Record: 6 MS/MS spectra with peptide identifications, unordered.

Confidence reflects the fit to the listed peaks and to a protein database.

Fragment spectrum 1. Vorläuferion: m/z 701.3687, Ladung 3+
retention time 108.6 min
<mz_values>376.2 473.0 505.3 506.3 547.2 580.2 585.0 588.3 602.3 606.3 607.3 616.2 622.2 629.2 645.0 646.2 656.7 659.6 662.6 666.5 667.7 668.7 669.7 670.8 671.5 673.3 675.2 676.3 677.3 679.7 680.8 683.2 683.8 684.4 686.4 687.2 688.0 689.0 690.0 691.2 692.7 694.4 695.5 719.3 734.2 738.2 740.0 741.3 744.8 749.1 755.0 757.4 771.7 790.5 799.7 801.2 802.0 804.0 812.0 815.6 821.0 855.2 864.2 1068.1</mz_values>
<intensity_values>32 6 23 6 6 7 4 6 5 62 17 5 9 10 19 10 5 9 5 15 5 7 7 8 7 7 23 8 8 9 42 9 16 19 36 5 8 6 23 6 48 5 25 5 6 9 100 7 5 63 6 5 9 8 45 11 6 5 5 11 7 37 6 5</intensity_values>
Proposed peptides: {"[TMT6plex]-DLIC[Carbamidomethyl]YC[Carbamidomethyl]LDTITEK[TMT6plex]": "90%"}
Mass error: +0.1 ppm; Observed mass: 2101.084 Da
Matched peaks: 376.2 y1+; 505.3 y2+; 506.3 y2+ 13C; 588.3 y3-H2O+; 606.3 y3+; 607.3 y3+ 13C; 686.4 y9++; 692.7 b9++; 695.5 prec-H2O+++; 719.3 y4+; 740.0 b10-H2O++; 749.1 b10++; 790.5 b11-H2O++; 799.7 b11++; 855.2 b12-H2O++

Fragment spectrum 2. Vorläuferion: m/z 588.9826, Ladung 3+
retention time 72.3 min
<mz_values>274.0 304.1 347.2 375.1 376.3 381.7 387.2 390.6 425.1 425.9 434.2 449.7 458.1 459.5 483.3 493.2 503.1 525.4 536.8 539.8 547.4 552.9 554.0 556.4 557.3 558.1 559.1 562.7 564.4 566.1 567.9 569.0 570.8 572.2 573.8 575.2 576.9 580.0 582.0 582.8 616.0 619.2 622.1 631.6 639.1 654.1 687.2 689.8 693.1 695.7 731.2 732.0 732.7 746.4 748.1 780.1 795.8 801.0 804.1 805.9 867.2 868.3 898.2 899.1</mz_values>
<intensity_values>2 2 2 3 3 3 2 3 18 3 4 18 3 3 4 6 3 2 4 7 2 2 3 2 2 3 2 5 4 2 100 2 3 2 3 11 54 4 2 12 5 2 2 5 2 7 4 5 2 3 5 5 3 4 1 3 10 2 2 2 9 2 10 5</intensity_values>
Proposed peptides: {"[TMT6plex]-TYQASSPDEVALVR": "90%"}
Mass error: +0.2 ppm; Observed mass: 1763.926 Da
Matched peaks: 449.7 y8++; 493.2 y9++; 536.8 y10++; 795.8 b13++; 867.2 b6+; 868.3 b6+ 13C

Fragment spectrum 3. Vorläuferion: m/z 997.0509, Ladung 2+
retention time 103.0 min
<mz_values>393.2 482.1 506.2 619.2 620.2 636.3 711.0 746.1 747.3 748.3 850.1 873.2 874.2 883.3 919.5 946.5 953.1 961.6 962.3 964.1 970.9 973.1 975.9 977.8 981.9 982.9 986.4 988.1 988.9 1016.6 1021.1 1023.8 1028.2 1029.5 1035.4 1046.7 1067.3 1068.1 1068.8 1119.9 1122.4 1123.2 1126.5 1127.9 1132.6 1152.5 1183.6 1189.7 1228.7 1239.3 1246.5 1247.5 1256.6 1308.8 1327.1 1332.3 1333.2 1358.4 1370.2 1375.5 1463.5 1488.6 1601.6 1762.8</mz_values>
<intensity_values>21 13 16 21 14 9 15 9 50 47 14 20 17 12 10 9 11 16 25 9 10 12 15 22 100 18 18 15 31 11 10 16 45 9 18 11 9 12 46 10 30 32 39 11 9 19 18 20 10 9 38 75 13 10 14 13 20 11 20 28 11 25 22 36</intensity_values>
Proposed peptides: {"[TMT6plex]-YLLQPIAVEVFSGDGR": "90%"}
Mass error: -0.5 ppm; Observed mass: 1992.087 Da
Matched peaks: 393.2 b1+; 506.2 b2+; 619.2 b3+; 747.3 b4+; 988.1 prec-H2O++; 988.9 prec-NH3++; 1246.5 y12+; 1256.6 b9+

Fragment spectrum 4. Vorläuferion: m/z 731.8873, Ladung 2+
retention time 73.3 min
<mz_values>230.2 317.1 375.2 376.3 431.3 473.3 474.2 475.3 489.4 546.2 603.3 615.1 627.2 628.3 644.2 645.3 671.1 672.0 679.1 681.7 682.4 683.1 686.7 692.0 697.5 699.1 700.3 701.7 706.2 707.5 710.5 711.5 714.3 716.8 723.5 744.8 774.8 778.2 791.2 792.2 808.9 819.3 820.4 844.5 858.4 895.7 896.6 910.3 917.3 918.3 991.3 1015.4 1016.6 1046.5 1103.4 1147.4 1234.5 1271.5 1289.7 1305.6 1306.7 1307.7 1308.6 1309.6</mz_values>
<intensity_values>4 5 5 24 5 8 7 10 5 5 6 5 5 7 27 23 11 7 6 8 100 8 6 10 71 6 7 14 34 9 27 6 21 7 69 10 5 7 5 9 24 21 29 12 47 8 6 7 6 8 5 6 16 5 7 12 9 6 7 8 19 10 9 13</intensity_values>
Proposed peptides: {"[TMT6plex]-STQC[Carbamidomethyl]IPVSWR": "98%"}
Mass error: -0.1 ppm; Observed mass: 1461.760 Da
Matched peaks: 317.1 b1+; 546.2 b3+; 627.2 y5-NH3+; 644.2 y5+; 706.2 b4+; 819.3 b5+; 917.3 y7+; 1015.4 b7+; 1271.5 b9-NH3+

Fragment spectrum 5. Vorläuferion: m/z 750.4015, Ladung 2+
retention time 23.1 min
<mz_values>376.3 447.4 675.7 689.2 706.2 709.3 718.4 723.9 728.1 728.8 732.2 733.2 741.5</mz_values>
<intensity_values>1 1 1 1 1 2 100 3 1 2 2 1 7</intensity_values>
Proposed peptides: {"[TMT6plex]-TQM[Oxidation]STC[Carbamidomethyl]VAK[TMT6plex]": "90%"}
Mass error: -0.3 ppm; Observed mass: 1498.788 Da
Matched peaks: 741.5 prec-H2O++

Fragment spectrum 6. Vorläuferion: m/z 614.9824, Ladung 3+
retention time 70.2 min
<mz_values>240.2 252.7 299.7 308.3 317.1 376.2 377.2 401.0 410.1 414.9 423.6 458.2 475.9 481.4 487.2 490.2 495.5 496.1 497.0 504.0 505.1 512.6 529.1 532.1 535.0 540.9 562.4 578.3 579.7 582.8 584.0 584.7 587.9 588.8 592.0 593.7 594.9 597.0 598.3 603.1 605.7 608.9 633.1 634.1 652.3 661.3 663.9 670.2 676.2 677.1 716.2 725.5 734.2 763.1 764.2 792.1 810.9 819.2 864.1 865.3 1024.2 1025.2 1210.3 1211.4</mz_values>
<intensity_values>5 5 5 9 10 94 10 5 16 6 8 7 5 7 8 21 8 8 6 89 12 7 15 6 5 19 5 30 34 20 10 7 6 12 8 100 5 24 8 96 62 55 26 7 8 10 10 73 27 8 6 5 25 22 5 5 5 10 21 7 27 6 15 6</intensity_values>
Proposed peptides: {"[TMT6plex]-GEIFSTC[Carbamidomethyl]GEEQK[TMT6plex]": "99%"}
Mass error: +1.0 ppm; Observed mass: 1841.925 Da
Matched peaks: 317.1 y3++; 410.1 y5++; 423.6 b6-H2O++; 490.2 y6++; 504.0 y2+; 505.1 y2+ 13C; 512.6 b7++; 529.1 b3+; 540.9 b8++ or y7++; 584.0 y8++; 597.0 b9-H2O++ or b9-NH3++; 605.7 b9++; 608.9 prec-H2O+++; 633.1 y3+; 634.1 y3+ 13C; 661.3 b10-H2O++; 670.2 b10++; 676.2 b4+; 677.1 b4+ 13C; 734.2 b11++; 763.1 b5+; 764.2 b5+ 13C; 819.2 y5+; 864.1 b6+; 865.3 b6+ 13C; 1024.2 b7+; 1025.2 b7+ 13C; 1210.3 b9+; 1211.4 b9+ 13C

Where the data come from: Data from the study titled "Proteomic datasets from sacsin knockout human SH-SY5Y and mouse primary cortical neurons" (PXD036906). Sample from Mus musculus. The digestion used trypsin. Peptides were fragmented with CID. MS2 resolution: low (0.5 m/z tolerance).